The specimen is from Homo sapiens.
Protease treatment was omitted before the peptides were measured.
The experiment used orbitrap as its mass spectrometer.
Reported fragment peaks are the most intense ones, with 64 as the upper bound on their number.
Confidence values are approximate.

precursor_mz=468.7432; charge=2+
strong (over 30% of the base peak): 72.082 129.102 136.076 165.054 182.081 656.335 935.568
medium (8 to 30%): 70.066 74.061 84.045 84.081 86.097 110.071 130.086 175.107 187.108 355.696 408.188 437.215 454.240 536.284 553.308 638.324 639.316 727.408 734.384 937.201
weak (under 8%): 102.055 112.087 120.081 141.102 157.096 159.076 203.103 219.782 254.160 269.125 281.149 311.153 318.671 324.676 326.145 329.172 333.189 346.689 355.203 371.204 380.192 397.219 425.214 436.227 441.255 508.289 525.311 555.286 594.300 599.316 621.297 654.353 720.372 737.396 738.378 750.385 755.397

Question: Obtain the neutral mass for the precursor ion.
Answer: Using (m/z − 1.00728) × 2, the mass is 935.472 Da.

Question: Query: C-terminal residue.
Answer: Tyrosine, written Y.

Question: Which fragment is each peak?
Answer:
* 182.081 = y1
* 72.082 = imm. V
* 136.076 = imm. Y
* 656.335 = b7
* 129.102 = GV-CO internal
* 70.066 = imm. P
* 727.408 = a8
* 74.061 = a1
* 734.384 = y7
* 175.107 = a2
* 84.081 = imm. K-NH3
* 638.324 = b7-H2O
* 203.103 = b2
* 157.096 = GV internal
* 755.397 = b8
* 397.219 = KGPN internal
* 737.396 = b8-H2O
* 738.378 = b8-NH3
* 326.145 = GPNG internal
* 269.125 = GPN internal
* 599.316 = b6
* 281.149 = y2

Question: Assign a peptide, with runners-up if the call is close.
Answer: TTKGPNGVY
Probability: 99%
Lower-ranked matches: none

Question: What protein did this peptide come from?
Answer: Melanoma-associated antigen D1 (MAGED1, Q9Y5V3), residues 84 to 92.

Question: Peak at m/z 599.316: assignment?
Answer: Peak at m/z 599.316, assigned b6: the first 6 residues (TTKGPN), charge 1+.

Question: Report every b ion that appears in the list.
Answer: b2, b6, b7 and b8.

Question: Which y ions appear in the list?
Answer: y1, y2 and y7.